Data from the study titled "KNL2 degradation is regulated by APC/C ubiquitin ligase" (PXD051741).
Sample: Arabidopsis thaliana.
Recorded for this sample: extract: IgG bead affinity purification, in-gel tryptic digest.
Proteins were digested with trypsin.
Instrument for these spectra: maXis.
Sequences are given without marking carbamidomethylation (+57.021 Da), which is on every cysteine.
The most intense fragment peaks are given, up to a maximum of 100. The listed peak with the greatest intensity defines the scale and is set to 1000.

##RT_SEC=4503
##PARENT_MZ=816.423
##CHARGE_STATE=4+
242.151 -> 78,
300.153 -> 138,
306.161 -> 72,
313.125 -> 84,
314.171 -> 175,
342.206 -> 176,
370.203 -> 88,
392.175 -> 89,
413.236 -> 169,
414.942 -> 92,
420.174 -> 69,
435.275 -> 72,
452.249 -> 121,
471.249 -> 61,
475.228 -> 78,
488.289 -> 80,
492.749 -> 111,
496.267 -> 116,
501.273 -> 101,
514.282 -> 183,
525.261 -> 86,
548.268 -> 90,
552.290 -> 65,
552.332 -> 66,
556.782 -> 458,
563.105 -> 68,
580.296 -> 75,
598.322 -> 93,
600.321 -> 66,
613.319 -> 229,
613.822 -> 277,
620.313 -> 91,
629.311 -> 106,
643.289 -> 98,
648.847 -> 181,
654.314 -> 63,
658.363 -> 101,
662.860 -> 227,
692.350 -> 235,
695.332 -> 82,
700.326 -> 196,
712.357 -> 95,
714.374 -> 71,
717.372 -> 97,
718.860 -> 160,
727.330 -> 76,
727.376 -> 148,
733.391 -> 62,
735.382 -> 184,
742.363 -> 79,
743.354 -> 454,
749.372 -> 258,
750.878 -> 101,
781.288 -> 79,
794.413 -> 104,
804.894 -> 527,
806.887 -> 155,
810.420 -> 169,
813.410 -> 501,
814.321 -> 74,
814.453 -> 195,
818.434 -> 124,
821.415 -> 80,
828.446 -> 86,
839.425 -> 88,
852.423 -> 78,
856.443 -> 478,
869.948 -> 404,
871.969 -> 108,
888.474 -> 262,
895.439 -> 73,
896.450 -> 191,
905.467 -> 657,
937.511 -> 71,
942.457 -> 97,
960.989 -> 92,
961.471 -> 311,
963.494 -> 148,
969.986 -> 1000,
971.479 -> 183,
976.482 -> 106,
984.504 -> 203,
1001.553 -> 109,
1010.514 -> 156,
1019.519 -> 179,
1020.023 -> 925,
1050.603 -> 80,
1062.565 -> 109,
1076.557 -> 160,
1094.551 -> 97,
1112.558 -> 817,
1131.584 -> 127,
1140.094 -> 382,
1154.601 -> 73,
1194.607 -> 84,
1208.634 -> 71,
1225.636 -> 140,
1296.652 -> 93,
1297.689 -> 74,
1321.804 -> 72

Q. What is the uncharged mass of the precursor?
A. Using (m/z − 1.00728) × 4, the mass is 3261.663 Da.

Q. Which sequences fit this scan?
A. VAELTDNIQQIVEALQNSPHVEVQGDFIR (very strong, 99%)

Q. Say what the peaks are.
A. IQ internal 242.151; b3 300.153; AEL internal 314.171; b4 413.236; y3 435.275; b5-H2O 496.267; b5 514.282; y15+++ 580.296; y10++ 600.321; b6 629.311; y11++ 648.847; y12++ 692.350; y6-H2O 717.372; y6 735.382; b7 743.354; y13++ 749.372; y14-NH3++ 804.894; y14++ 813.410; a8 828.446; b8-NH3 839.425; b8 856.443; y15++ 869.948; y16-H2O++ 896.450; y16++ 905.467; y17-H2O++ 960.989; y17-NH3++ 961.471; y8 963.494; y17++ 969.986; b9 984.504; y18-H2O++ 1010.514; y18++ 1019.519; y9 1062.565; b10-H2O 1094.551; b10 1112.558; y20-NH3++ 1131.584; y20++ 1140.094; b11-NH3 1208.634; b11 1225.636; y11 1296.652

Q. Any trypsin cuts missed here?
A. Zero missed sites.

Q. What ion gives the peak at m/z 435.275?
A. For m/z 435.275, the assignment is y3: the last 3 residues (FIR), charge 1+.

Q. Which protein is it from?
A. La-related protein 1C (LARP1C, Q94K80), residues 413 to 441 (shared; other genes: 1).